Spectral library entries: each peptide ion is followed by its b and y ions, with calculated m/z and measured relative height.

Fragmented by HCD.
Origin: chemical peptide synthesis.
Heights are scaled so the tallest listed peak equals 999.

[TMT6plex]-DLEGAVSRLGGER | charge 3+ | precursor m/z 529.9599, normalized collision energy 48
```text
175.119 / 919 y1
304.162 / 40 y2
344.198 / 60 y6^2+
345.197 / 809 b1
361.183 / 60 y3
387.714 / 20 y7^2+
418.204 / 400 y4
458.281 / 500 b2
472.767 / 20 y9^2+
501.278 / 180 y10^2+
531.289 / 380 y5
565.799 / 40 y11^2+
587.324 / 430 b3
622.341 / 220 y12^2+
644.345 / 999 b4
687.390 / 330 y6
707.380 / 30 b12^2+
715.382 / 609 b5
814.451 / 100 b6
901.483 / 20 b7
```

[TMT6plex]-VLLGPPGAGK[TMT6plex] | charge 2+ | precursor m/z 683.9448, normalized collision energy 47
```text
329.239 / 999 b1
329.708 / 40 y5^2+
376.276 / 160 y1
378.234 / 20 y6^2+
433.297 / 180 y2
442.323 / 639 b2
504.334 / 80 y3
555.407 / 160 b3
561.356 / 120 y4
612.428 / 150 b4
658.409 / 340 y5
755.461 / 210 y6
812.483 / 130 y7
925.567 / 20 y8
```

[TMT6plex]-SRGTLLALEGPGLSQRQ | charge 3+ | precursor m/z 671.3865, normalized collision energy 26
```text
147.076 / 40 y1
237.155 / 10 b2^2+
303.178 / 20 y2
316.190 / 10 b4^2+
372.732 / 30 b5^2+
393.217 / 340 y7^2+
421.728 / 200 y8^2+
429.274 / 110 b6^2+
431.236 / 30 y3
464.793 / 280 b7^2+
486.249 / 30 y9^2+
518.268 / 160 y4
521.335 / 410 b8^2+
542.791 / 30 y10^2+
578.309 / 20 y11^2+
585.856 / 999 b9^2+
614.367 / 599 b10^2+
631.352 / 50 y5
662.893 / 40 b11^2+
688.374 / 80 y6
691.394 / 140 y13^2+
747.946 / 120 b13^2+
785.426 / 260 y7
791.462 / 40 b14^2+
842.448 / 410 y8
855.491 / 20 b15^2+
857.541 / 30 b6
971.490 / 160 y9
1041.662 / 40 b8
1084.575 / 40 y10
1155.612 / 30 y11
1170.704 / 80 b9
1227.726 / 50 b10
```

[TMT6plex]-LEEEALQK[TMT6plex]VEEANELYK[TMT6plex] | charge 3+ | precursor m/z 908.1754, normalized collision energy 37
```text
343.254 / 579 b1
376.276 / 999 y1
472.297 / 519 b2
539.339 / 789 y2
601.339 / 370 b3
652.423 / 490 y3
700.414 / 679 b8^2+
730.382 / 450 b4
749.948 / 390 b9^2+
781.466 / 210 y4
801.419 / 440 b5
814.469 / 480 b10^2+
840.982 / 170 y10^2+
878.990 / 549 b11^2+
895.509 / 260 y5
905.012 / 140 y11^2+
914.503 / 509 b6
961.554 / 90 y12^2+
966.546 / 320 y6
971.530 / 230 b13^2+
997.072 / 110 y13^2+
1036.052 / 420 b14^2+
1042.562 / 200 b7
1061.593 / 110 y14^2+
1092.594 / 200 b15^2+
1095.588 / 230 y7
1126.115 / 60 y15^2+
1174.125 / 50 b16^2+
1190.636 / 110 y16^2+
1224.631 / 220 y8
1323.699 / 150 y9
1399.820 / 30 b8
```

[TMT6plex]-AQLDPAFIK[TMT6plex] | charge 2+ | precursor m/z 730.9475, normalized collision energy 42
```text
301.207 / 549 b1
376.276 / 519 y1
429.266 / 689 b2
489.360 / 260 y2
542.350 / 160 b3
636.428 / 200 y3
657.377 / 999 b4
707.465 / 80 y4
754.430 / 60 b5
804.518 / 529 y5
825.467 / 110 b6
919.545 / 40 y6
972.535 / 70 b7
1032.629 / 20 y7
1085.619 / 20 b8
```

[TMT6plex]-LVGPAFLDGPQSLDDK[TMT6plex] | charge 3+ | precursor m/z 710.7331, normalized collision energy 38
```text
343.254 / 999 b1
376.276 / 919 y1
442.323 / 440 b2
491.303 / 589 y2
499.344 / 420 b3
516.282 / 130 y7^2+
596.397 / 30 b4
606.330 / 999 y3
667.434 / 989 b5
719.414 / 430 y4
806.446 / 709 y5
814.502 / 889 b6
927.586 / 220 b7
1031.557 / 60 y7
1042.613 / 360 b8
1088.578 / 80 y8
1099.635 / 250 b9
1203.605 / 50 y9
```

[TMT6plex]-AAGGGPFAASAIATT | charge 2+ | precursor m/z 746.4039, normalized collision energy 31
```text
221.113 / 250 y2
301.207 / 125 b1
372.244 / 62 b2
486.287 / 187 b4
543.309 / 500 b5
787.430 / 874 b7
858.467 / 624 b8
929.504 / 562 b9
1016.536 / 375 b10
1087.573 / 999 b11
1200.657 / 375 b12
1271.695 / 125 b13
```

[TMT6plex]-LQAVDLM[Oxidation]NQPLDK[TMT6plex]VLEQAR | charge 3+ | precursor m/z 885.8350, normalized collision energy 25
```text
175.119 / 77 y1
343.254 / 154 b1
374.215 / 154 y3
471.313 / 77 b2
536.837 / 999 y7^2+
542.350 / 77 b3
699.419 / 154 y10^2+
756.445 / 384 b5
950.530 / 538 y14^2+
1057.578 / 77 y16^2+
1093.096 / 154 y17^2+
1141.645 / 154 b16^2+
1157.125 / 154 y18^2+
1241.193 / 77 b18^2+
1397.831 / 154 y10
1583.830 / 230 b12
```

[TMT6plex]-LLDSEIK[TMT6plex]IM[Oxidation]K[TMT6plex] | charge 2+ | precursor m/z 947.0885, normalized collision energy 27
```text
343.254 / 220 b1
376.276 / 270 y1
456.338 / 210 b2
523.311 / 180 y2
553.872 / 100 y5^2+
571.365 / 899 b3
636.395 / 180 y3
658.397 / 80 b4
661.910 / 999 y7^2+
685.937 / 90 b8^2+
759.454 / 180 b9^2+
775.965 / 140 y9^2+
787.440 / 200 b5
900.524 / 170 b6
993.653 / 90 y4
1106.737 / 80 y5
1257.782 / 210 b7
1322.812 / 350 y7
1370.866 / 130 b8
1437.839 / 100 y8
```

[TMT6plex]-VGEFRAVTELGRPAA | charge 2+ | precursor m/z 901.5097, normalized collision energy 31
```text
258.145 / 160 y3
329.239 / 80 b1
386.260 / 20 b2
414.246 / 20 y4
471.267 / 30 y5
515.303 / 180 b3
584.352 / 340 y6
609.838 / 50 b9^2+
644.362 / 290 y12^2+
662.371 / 20 b4
694.890 / 20 b11^2+
713.394 / 20 y7
737.394 / 40 y14^2+
772.941 / 999 b12^2+
814.442 / 90 y8
818.472 / 70 b5
821.467 / 20 b13^2+
856.986 / 120 b14^2+
913.510 / 40 y9
984.547 / 90 y10
1218.668 / 150 b9
1287.717 / 50 y12
```

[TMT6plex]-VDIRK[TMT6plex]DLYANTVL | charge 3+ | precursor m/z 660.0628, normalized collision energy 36
```text
132.102 / 101 y1
231.170 / 101 y2
329.239 / 58 b1
444.266 / 999 b2
593.371 / 188 b6^2+
649.913 / 29 b7^2+
711.419 / 29 y10^2+
731.445 / 29 b8^2+
766.964 / 43 b9^2+
767.961 / 217 y11^2+
823.985 / 188 b10^2+
874.509 / 101 b11^2+
```

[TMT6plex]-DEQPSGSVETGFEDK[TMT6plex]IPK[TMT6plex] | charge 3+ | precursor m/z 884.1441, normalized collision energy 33
```text
345.197 / 170 b1
376.276 / 70 y1
472.339 / 999 y4^2+
473.328 / 849 y2
474.240 / 280 b2
529.852 / 140 y5^2+
586.413 / 90 y3
594.374 / 60 y6^2+
602.298 / 509 b3
667.908 / 40 y7^2+
696.419 / 90 y8^2+
699.351 / 10 b4
746.942 / 190 y9^2+
786.383 / 40 b5
811.464 / 60 y10^2+
843.405 / 40 b6
860.998 / 30 y11^2+
904.514 / 20 y12^2+
930.437 / 60 b7
933.025 / 50 y13^2+
943.670 / 50 y4
976.541 / 40 y14^2+
1025.067 / 350 y15^2+
1029.505 / 40 b8
1033.010 / 150 b15^2+
1058.697 / 30 y5
1089.096 / 60 y16^2+
1089.552 / 260 b16^2+
1153.618 / 40 y17^2+
1158.548 / 60 b9
1187.740 / 20 y6
1259.595 / 10 b10
1391.830 / 20 y8
1492.878 / 10 y9
1707.755 / 40 b14
```

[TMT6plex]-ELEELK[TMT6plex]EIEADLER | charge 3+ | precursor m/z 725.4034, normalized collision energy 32
```text
175.119 / 370 y1
304.162 / 20 y2
359.213 / 110 b1
417.246 / 609 y3
472.297 / 50 b2
532.273 / 20 y4
600.866 / 130 b6^2+
601.339 / 120 b3
603.310 / 130 y5
665.387 / 240 b7^2+
666.372 / 90 y9^2+
721.929 / 160 b8^2+
722.914 / 190 y10^2+
730.382 / 110 b4
732.352 / 50 y6
786.450 / 260 b9^2+
787.435 / 140 y11^2+
821.969 / 70 b10^2+
843.466 / 50 b5
845.436 / 70 y7
851.957 / 60 y12^2+
879.482 / 999 b11^2+
908.499 / 130 y13^2+
936.024 / 110 b12^2+
974.479 / 50 y8
1000.546 / 350 b13^2+
```